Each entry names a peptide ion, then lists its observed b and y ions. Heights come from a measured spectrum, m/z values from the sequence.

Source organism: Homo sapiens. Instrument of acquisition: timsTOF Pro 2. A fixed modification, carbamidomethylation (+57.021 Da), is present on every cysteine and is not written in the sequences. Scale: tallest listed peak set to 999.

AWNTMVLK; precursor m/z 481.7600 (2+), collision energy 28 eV
260.20 <552> "y2"
359.27 <447> "y3"
490.31 <502> "y4"
591.35 <999> "y5"
705.40 <800> "y6"
891.48 <546> "y7"

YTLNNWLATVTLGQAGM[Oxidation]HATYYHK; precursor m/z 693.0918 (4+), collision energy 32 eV
284.17 <699> "y2"
447.24 <389> "y3"
606.29 <310> "b5"
690.31 <42> "y12++"
711.35 <597> "y5"
746.85 <601> "y13++"
782.38 <481> "y6"
792.37 <375> "b6"
797.38 <999> "y14++"
846.91 <500> "y15++"
897.44 <527> "y16++"
905.45 <245> "b7"
919.44 <245> "y7"
932.95 <449> "y17++"
976.49 <384> "b8"
1077.54 <328> "b9"

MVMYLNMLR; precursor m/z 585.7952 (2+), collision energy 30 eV
231.12 <549> "b2"
419.24 <596> "y3"
533.29 <509> "y4"
646.37 <701> "y5"
809.43 <953> "y6"
940.47 <999> "y7"
1039.54 <450> "y8"

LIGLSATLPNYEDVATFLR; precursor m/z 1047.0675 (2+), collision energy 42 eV
397.28 <955> "b4"
536.32 <692> "y4"
656.40 <615> "b7"
769.48 <417> "b8"
821.45 <999> "y7"
950.49 <516> "y8"
1324.65 <702> "y11"
1437.74 <702> "y12"

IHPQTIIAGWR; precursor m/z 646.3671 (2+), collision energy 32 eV
251.15 <743> "b2"
577.31 <572> "b5"
602.34 <542> "y5"
690.39 <346> "b6"
803.48 <241> "b7"
816.47 <462> "y7"
874.51 <351> "b8"
944.53 <502> "y8"
1041.58 <999> "y9"

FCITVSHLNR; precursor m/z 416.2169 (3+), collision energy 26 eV
270.16 <468> "y4++"
289.16 <247> "y2"
313.67 <659> "y5++"
402.25 <451> "y3"
470.27 <510> "y8++"
539.30 <247> "y4"
626.34 <999> "y5"
725.41 <353> "y6"
826.45 <293> "y7"
939.54 <293> "y8"

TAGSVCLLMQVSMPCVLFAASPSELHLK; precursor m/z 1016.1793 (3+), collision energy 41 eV
416.21 <570> "b5"
576.24 <637> "b6"
600.32 <903> "y11++"
656.87 <725> "y12++"
689.33 <681> "b7"
802.41 <81> "b8"
823.47 <999> "y7"
834.94 <614> "y15++"
910.50 <666> "y8"
933.45 <659> "b9"
943.98 <629> "y17++"
981.54 <481> "y9"
993.51 <718> "y18++"
1052.57 <429> "y10"
1061.51 <348> "b10"
1123.06 <740> "y20++"
1160.58 <621> "b11"
1179.60 <674> "y21++"
1199.64 <866> "y11"
1312.73 <207> "y12"
1316.16 <903> "y23++"
1378.65 <503> "b13"
1411.79 <444> "y13"

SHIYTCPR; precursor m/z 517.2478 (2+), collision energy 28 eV
225.10 <657> "b2"
272.17 <623> "y2"
338.18 <825> "b3"
432.20 <550> "y3"
501.25 <704> "b4"
533.25 <557> "y4"
696.31 <919> "y5"
762.32 <490> "b6"
809.40 <999> "y6"

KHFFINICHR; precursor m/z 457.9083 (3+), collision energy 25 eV
312.18 <697> "y2"
406.71 <999> "y6++"
413.23 <619> "b3"
472.21 <906> "y3"
560.30 <798> "b4"
585.29 <681> "y4"
673.38 <681> "b5"
699.34 <937> "y5"
787.42 <349> "b6"
812.42 <821> "y6"
959.49 <449> "y7"
1106.56 <651> "y8"

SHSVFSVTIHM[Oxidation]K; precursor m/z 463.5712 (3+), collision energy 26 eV
225.10 <502> "b2"
294.15 <796> "y2"
312.13 <599> "b3"
323.17 <401> "y5++"
411.20 <646> "b4"
431.21 <539> "y3"
539.29 <422> "y9++"
544.29 <224> "y4"
558.27 <379> "b5"
582.81 <523> "y10++"
645.30 <999> "b6"
645.34 <769> "y5"
744.37 <406> "b7"
831.44 <315> "y7"
845.42 <385> "b8"

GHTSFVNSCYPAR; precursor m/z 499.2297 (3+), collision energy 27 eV
343.21 <567> "y3"
377.17 <344> "y6++"
383.17 <751> "b4"
434.19 <879> "y7++"
506.27 <871> "y4"
530.24 <999> "b5"
629.30 <559> "b6"
666.30 <919> "y5"
743.35 <480> "b7"
753.33 <480> "y6"
830.38 <647> "b8"
867.38 <503> "y7"